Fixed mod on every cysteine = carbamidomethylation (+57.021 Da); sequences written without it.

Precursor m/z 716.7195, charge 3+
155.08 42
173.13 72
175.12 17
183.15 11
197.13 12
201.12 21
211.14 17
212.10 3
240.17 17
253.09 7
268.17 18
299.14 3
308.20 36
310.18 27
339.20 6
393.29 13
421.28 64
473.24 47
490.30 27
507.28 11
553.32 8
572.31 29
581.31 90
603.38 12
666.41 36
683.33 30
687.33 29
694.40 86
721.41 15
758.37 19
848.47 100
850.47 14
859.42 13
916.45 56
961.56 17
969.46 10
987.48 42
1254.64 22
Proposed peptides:
1. TVPPLICIPGIAGTADVYYK - 99%
Monoisotopic mass: 2147.1337 Da
Error: +1.4 ppm
Bond coverage: 10 of 19
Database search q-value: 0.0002
Stretches of unproven order: T1-V2, P3-I8, P9-I11, Y19-K20
Ion assignments:
155.08 42 ?
173.13 72 a2
175.12 17 ?
183.15 11 ?
197.13 12 ?
201.12 21 b2
211.14 17 ?
212.10 3 ?
240.17 17 ?
253.09 7 ?
268.17 18 internal-IPG
299.14 3 ?
308.20 36 internal-PPL
310.18 27 y2
339.20 6 internal-PGIA
393.29 13 ?
421.28 64 internal-PPLI
473.24 47 y3
490.30 27 b5-H2O
507.28 11 ?
553.32 8 ?
572.31 29 y4
581.31 90 internal-PPLIC
603.38 12 b6-H2O
666.41 36 ?
683.33 30 ?
687.33 29 y5
694.40 86 internal-PPLICI
721.41 15 ?
758.37 19 y6
848.47 100 ?
850.47 14 ?
859.42 13 y7
916.45 56 y8
961.56 17 ?
969.46 10 y9-H2O
987.48 42 y9
1254.64 22 y12

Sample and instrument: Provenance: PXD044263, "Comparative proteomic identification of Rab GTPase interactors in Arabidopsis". Taxonomy: Arabidopsis thaliana. Cleaved with trypsin. Instrument for these spectra: Q Exactive.